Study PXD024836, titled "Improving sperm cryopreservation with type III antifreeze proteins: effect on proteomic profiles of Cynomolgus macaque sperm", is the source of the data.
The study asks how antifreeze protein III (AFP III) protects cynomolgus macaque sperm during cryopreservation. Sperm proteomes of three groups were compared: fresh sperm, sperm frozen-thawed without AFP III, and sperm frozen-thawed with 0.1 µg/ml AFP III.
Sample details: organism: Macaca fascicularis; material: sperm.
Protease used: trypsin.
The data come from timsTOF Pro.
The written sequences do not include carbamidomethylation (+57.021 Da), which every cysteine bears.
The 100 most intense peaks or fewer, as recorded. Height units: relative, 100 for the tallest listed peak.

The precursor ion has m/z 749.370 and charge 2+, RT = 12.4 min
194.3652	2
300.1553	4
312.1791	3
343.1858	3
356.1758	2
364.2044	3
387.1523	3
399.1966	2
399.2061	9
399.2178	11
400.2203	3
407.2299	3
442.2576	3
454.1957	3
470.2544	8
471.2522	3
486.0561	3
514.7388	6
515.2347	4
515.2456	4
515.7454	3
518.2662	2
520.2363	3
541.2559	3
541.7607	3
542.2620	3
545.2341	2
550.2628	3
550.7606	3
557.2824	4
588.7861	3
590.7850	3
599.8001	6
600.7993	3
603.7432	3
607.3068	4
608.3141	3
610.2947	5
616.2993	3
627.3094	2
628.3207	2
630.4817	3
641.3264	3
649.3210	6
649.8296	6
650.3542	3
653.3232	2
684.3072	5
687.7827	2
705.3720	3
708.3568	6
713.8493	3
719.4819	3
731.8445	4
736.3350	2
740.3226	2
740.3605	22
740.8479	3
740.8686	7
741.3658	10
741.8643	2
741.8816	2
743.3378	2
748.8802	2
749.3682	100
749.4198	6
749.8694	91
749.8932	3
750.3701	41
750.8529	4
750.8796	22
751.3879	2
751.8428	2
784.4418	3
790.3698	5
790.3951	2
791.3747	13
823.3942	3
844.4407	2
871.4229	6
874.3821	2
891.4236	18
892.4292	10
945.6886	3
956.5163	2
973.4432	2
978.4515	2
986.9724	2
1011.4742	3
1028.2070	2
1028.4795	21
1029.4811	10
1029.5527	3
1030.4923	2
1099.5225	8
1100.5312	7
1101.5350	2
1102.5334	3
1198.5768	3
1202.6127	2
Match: AEVVAHTYLDSHR [0.99]
Molecular formula: C65H100N20O21
Calculated mass: 1496.7372 Da
Intensity explained: 71%
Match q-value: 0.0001
Peak identities: [(312.1791, "y2"), (399.2061, "y3"), (627.3094, "y5"), (790.3951, "y6"), (891.4236, "y7"), (1028.4795, "y8"), (514.7388, "y8^2"), (1099.5225, "y9"), (550.2628, "y9^2"), (1198.5768, "y10"), (599.8001, "y10^2"), (649.3210, "y11^2"), (713.8493, "y12^2"), (300.1553, "b3"), (399.2178, "b4"), (470.2544, "b5"), (607.3068, "b6"), (708.3568, "b7"), (871.4229, "b8"), (610.2947, "y5-17"), (874.3821, "y7-17"), (1011.4742, "y8-17"), (541.2559, "y9-18^2"), (541.7607, "y9-17^2"), (590.7850, "y10-18^2"), (653.3232, "b12-18^2"), (740.3605, "precursor-18^2"), (740.8479, "precursor-17^2"), (749.3682, "precursor^2"), (400.2203, "b4 iso1"), (542.2620, "y9-17^2 iso1"), (550.7606, "y9^2 iso1"), (608.3141, "b6 iso1"), (740.8686, "precursor-18^2 iso1"), (741.3658, "precursor-18^2 iso2"), (741.8643, "precursor-18^2 iso3"), (749.8694, "precursor^2 iso1"), (750.3701, "precursor^2 iso2"), (892.4292, "y7 iso1"), (1029.4811, "y8 iso1"), (1030.4923, "y8 iso2"), (1100.5312, "y9 iso1"), (1101.5350, "y9 iso2")]